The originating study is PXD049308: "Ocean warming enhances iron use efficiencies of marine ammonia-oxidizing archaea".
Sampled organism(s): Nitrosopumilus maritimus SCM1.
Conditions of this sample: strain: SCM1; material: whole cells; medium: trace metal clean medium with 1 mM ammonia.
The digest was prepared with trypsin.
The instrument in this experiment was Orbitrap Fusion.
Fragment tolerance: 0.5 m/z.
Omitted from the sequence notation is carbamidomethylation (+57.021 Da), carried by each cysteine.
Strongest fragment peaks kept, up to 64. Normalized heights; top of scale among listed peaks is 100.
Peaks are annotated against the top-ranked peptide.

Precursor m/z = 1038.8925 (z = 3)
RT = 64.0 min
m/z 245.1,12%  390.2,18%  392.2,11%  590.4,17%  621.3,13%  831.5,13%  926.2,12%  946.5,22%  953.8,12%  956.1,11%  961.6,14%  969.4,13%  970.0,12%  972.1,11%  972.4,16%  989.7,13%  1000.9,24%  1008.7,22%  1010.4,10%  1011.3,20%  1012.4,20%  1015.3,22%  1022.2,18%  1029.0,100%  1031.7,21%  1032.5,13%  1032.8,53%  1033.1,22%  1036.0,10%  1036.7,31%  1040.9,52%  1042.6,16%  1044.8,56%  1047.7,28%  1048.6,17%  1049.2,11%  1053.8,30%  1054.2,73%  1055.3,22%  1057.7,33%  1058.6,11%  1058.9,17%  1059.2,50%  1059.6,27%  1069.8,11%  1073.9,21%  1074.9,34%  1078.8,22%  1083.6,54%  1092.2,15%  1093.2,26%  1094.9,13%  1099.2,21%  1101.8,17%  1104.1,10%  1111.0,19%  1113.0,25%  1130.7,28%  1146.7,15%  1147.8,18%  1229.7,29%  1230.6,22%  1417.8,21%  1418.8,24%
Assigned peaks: 390.2: y4, 590.4: y6 +TV, 831.5: y8 +QI, 946.5: y9 +D, 1059.6: y10 +I, 392.2: b3 +DLY, 621.3: b6 +AGT, 1417.8: b14, 1029.0: b21^2, 1042.6: y10-NH3, 245.1: y2-NH3 or y5^2, 1130.7: y11 or b11, 1229.7: y12 or b12, 1033.1: p-H2O^3
Match: DLYAGTPVSLIVTSPNGSIVAIDQITVGADK
P(correct): 90%
Other possibilities: -
Modifications: none
Molecular formula: C138H228N34O47
Explained intensity: 23%
Protein match: PEFG-CTERM sorting domain-containing protein (Nmar_0345, A9A457)